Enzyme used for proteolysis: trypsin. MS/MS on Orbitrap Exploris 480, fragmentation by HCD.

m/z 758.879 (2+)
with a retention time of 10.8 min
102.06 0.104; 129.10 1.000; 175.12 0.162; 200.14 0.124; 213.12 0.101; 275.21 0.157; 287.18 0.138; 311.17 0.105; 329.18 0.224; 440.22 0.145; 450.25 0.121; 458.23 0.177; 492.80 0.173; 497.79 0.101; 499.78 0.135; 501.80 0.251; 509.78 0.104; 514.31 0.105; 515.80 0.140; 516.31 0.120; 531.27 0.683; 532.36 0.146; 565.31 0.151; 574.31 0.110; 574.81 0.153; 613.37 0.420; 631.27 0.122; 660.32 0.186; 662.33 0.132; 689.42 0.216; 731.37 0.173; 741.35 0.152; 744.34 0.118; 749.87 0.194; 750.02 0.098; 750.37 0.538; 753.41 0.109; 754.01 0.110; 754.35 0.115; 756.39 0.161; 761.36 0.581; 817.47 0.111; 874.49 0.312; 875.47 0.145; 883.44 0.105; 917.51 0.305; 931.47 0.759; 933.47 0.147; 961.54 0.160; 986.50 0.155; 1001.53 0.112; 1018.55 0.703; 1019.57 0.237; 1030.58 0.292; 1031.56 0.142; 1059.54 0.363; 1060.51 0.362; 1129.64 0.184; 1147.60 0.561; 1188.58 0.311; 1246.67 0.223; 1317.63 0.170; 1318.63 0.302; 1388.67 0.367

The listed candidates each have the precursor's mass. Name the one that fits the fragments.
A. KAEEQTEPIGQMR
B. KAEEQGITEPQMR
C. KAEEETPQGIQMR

Answer: B, KAEEQGITEPQMR.

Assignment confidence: very high
Annotated peaks:
102.06	E immonium
175.12	y1
200.14	b2
311.17	b3-H2O
329.18	b3
440.22	b4-H2O
458.23	b4
531.27	y4
660.32	y5
744.34	y6-NH3
749.87	precursor-H2O++
750.37	precursor-NH3++
756.39	b7
761.36	y6
931.47	y8
986.50	b9
1059.54	y9
1188.58	y10
1317.63	y11
1388.67	y12